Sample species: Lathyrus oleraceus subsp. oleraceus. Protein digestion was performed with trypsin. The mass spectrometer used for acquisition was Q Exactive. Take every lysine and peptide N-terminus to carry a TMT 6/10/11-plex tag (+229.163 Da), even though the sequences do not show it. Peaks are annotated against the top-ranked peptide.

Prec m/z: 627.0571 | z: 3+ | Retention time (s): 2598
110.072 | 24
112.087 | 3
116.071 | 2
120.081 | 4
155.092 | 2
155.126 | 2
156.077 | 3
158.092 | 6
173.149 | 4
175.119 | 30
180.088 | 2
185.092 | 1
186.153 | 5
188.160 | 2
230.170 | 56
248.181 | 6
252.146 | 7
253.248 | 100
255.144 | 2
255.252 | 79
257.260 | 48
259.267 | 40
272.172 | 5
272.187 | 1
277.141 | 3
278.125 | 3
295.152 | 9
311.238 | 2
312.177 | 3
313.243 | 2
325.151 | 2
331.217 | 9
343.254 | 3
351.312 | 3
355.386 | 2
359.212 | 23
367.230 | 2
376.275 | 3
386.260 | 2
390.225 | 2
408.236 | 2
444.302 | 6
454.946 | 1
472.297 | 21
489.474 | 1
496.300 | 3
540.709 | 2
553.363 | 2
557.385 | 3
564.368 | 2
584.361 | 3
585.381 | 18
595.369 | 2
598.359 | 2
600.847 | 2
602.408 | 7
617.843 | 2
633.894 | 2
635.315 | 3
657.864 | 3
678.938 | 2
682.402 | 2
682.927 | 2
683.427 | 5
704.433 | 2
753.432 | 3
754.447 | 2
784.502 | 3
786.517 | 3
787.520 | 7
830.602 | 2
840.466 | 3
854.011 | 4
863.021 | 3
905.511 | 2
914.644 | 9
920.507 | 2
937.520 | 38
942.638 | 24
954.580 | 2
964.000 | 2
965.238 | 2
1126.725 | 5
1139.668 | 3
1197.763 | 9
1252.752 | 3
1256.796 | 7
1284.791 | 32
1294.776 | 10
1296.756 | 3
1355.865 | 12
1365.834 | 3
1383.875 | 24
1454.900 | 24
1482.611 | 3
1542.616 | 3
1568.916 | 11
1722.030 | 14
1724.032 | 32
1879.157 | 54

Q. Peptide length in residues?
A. A total of 13 residues.

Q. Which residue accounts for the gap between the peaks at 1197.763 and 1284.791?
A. Observed difference: 87.028. Matching residue: serine (S). Residue mass: 87.032.

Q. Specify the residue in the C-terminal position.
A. That is arginine (R).

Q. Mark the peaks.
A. 175.119 [y1 +R], 312.177 [y2 +H], 496.300 [y4 +AL], 595.369 [y5 +V], 682.402 [y6 +S], 753.432 [y7 +A], 840.466 [y8 +S], 937.520 [y9 +P], 1294.776 [y10 +K], 704.433 [y11 2+ +L], 359.212 [b1 +E], 472.297 [b2 +L], 585.381 [b3 +L], 942.638 [b4 +K], 1126.725 [b6 +PS], 1197.763 [b7 +A], 1284.791 [b8 +S], 1383.875 [b9 +V], 1454.900 [b10 +A], 784.502 [b11 2+ +L], 158.092 [y1-NH3], 295.152 [y2-NH3], 408.236 [y3-NH3], 920.507 [y9-NH3], 633.894 [b8-H2O 2+], 1365.834 [b9-H2O], 683.427 [b9-H2O 2+], 331.217 [a1], 444.302 [a2], 557.385 [a3], 914.644 [a4], 1256.796 [a8], 1355.865 [a9], 1879.157 [parent], 110.072 [immonium H], 112.087 [immonium R-NH3], 230.170 [whole tag]

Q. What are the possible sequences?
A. ELLKPSASVALHR, probability 0.99

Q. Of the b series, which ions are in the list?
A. b1, b2, b3, b4, b6, b7, b8, b9, b10 and b11.

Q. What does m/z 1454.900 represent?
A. m/z 1454.900 is assigned as b10, that is, the first 10 residues (ELLKPSASVA), charge 1+.

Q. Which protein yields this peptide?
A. 26S proteasome regulatory subunit 6B homolog (KIW84_054213, A0A9D4WV34, Pisum sativum), residues 122 to 134 (shared; other genes: 2).

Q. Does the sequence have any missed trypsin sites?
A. The peptide contains none.